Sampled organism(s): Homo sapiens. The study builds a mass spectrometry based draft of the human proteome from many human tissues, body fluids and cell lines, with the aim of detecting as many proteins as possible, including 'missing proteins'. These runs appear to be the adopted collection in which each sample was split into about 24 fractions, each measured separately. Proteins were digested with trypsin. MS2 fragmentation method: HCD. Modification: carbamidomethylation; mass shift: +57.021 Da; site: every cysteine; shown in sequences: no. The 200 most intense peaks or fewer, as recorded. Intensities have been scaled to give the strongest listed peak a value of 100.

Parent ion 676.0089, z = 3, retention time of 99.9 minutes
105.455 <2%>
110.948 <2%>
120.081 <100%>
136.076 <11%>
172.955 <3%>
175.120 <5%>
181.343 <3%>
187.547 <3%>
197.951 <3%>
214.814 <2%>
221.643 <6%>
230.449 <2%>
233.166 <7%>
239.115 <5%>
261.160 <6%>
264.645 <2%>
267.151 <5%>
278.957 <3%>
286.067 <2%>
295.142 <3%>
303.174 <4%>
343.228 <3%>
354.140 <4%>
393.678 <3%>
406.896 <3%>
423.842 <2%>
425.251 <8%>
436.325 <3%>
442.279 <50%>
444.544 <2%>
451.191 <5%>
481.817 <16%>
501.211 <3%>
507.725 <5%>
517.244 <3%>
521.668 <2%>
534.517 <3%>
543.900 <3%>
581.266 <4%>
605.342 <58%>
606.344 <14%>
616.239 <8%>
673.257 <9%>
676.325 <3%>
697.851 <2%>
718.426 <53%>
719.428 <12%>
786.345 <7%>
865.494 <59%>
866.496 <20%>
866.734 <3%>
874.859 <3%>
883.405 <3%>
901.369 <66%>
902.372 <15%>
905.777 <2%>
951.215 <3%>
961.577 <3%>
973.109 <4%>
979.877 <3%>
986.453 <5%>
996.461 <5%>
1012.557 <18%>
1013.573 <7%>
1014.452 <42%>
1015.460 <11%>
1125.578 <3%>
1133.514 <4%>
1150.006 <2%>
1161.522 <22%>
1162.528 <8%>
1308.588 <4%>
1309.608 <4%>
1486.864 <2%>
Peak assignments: 175.120 is y1, 442.279 is y4, 221.643 is y4^2, 605.342 is y5, 303.174 is y5^2, 718.426 is y6, 865.494 is y7, 1012.557 is y8, 239.115 is b2, 354.140 is b3, 501.211 is b4, 616.239 is b5, 673.257 is b6, 786.345 is b7, 393.678 is b7^2, 901.369 is b8, 451.191 is b8^2, 1014.452 is b9, 507.725 is b9^2, 1161.522 is b10, 581.266 is b10^2, 1308.588 is b11, 425.251 is y4-NH3, 996.461 is b9-H2O, 986.453 is a9, 233.166 is internal LF-CO, 261.160 is internal LF, 120.081 is immonium F, 136.076 is immonium Y, 606.344 is y5+i, 719.428 is y6+i, 866.496 is y7+i, 902.372 is b8+i, 1015.460 is b9+i, 1162.528 is b10+i
Proposed peptide: THDFDGLDLFFLYPGLR
Estimated probability: 0.99
Next best: none in contention
Modifications: none; Theoretical neutral mass: 2024.9996 Da; Bond coverage: 13 of 16; Protein's organism: Homo sapiens; Observed mass: 2025.005 Da; Order taken from the database: T1-H2, P14-L16